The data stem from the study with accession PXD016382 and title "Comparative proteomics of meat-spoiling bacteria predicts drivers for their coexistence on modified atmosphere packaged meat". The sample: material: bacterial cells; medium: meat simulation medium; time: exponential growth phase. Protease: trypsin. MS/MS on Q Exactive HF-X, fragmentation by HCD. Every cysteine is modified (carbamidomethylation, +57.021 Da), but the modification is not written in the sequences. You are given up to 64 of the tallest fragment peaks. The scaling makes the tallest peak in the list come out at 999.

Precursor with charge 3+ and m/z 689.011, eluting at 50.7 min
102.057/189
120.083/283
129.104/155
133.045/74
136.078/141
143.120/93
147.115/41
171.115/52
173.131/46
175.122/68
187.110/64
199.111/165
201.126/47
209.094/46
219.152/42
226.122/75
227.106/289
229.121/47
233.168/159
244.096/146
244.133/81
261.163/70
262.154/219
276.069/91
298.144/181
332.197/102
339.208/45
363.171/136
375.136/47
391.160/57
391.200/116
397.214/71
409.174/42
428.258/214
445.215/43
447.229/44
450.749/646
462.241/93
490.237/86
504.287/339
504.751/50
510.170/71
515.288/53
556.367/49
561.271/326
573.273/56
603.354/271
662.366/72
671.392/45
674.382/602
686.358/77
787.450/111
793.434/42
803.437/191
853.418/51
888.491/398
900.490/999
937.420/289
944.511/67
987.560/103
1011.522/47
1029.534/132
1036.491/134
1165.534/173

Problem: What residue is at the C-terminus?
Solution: Arginine (R)

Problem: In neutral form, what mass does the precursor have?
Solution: Taking the proton mass 1.00728 off the m/z and then multiplying by 3 gives 2064.011 Da.

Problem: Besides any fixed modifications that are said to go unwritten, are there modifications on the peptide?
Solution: No modifications to list.

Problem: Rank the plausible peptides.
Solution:
1. DKLASFCDVEPEAVIESR [0.99]

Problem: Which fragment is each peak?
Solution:
Imm-E: 102.057
Imm-F: 120.083
Imm-C(cam): 133.045
internal AV-CO: 143.120
internal AV: 171.115
y1: 175.122
internal VE-CO: 201.126
b2-H2O: 226.122
b2-NH3: 227.106
internal VE: 229.121
b2: 244.133
y2: 262.154
internal CD: 276.069
internal PEA: 298.144
b3-H2O: 339.208
internal CDV: 375.136
y3: 391.200
internal PEAV: 397.214
b4: 428.258
y8^2: 450.749
y4: 504.287
internal SFCD: 510.170
b5: 515.288
y5: 603.354
b6: 662.366
y7: 803.437
y8: 900.490
b8: 937.420
y9-H2O: 1011.522
y9: 1029.534
b9: 1036.491
b10: 1165.534

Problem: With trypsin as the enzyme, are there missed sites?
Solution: 1 found, after K2.

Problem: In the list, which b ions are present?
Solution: b2, b4, b5, b6, b8, b9 and b10.